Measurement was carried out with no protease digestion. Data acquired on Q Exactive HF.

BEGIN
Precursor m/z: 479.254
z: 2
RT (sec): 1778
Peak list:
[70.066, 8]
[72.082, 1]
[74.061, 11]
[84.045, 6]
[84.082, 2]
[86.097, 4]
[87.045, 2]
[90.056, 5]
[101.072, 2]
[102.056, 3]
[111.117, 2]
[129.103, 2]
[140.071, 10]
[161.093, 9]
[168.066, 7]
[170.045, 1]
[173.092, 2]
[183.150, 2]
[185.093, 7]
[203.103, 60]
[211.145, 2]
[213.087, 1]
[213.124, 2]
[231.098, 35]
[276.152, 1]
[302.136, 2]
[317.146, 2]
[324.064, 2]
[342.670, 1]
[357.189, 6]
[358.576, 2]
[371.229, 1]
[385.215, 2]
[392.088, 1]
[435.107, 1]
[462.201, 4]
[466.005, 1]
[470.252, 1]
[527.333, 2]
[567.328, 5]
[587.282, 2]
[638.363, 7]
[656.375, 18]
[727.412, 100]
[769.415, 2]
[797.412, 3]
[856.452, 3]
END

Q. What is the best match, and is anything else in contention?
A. TEAERPLAA
Match probability: 0.99
Lower-ranked matches: n/a

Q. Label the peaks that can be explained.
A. 90.06 = y1; 161.09 = y2; 371.23 = y4; 527.33 = y5; 656.38 = y6; 727.41 = y7; 856.45 = y8; 231.10 = b2; 302.14 = b3; 587.28 = b5; 342.67 = b6++; 797.41 = b7; 638.36 = y6-H2O; 213.09 = b2-H2O; 74.06 = a1; 203.10 = a2; 470.25 = prec-H2O++; 183.15 = PL-CO internal; 211.15 = PL internal; 357.19 = AER internal; 70.07 = P immonium; 84.05 = E-H2O immonium; 86.10 = L/I immonium; 102.06 = E immonium

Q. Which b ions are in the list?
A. b2, b3, b5, b6 and b7.

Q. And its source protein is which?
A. Transmembrane protein 80 (TMEM80, Q96HE8), residues 82 to 90.

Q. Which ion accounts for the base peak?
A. The ion y7 accounts for m/z 727.412: the last 7 residues (AERPLAA), charge 1+.

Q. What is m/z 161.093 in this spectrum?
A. m/z 161.093 is y2: the last 2 residues (AA), charge 1+.